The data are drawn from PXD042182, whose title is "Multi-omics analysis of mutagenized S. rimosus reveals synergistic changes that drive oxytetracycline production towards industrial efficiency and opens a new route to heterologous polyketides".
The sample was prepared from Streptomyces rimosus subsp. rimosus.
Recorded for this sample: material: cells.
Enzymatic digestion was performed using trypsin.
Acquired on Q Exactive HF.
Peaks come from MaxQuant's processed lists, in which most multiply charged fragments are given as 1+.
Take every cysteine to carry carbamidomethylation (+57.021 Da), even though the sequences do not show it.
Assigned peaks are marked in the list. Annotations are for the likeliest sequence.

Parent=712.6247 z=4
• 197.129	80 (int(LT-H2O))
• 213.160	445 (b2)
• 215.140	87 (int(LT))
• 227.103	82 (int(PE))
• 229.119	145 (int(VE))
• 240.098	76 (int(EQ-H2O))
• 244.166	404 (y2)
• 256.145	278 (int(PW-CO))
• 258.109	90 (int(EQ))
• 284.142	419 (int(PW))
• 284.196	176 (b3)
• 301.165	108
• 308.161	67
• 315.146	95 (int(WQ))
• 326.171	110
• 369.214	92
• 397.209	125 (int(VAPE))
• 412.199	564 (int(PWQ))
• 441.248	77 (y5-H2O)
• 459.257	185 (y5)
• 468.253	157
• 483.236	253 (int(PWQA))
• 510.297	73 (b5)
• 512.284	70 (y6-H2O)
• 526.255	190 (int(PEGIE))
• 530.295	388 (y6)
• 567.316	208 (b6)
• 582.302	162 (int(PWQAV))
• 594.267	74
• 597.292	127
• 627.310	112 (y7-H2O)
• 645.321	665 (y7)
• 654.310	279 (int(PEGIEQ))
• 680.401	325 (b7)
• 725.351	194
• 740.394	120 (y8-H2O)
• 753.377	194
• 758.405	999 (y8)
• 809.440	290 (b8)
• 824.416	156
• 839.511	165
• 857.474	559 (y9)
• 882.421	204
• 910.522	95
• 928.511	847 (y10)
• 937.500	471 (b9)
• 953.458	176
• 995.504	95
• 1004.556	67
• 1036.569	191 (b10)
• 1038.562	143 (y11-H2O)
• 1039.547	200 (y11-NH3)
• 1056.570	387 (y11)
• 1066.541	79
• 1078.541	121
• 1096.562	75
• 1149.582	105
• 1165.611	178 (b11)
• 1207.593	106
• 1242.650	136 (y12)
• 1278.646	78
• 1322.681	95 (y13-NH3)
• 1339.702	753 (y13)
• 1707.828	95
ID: LVAPEGIEQVELTEPWQAVIDAGGTPK [0.99]
Formula: C128H203N31O42
Error: -0.2 ppm
Share of listed intensity explained: 81%
Organism: Streptomyces rimosus
Termini: one end was not made by the enzyme
Residues whose order the peaks leave open: L1-V2, P4-E5, L12-E14, G23-T25, P26-K27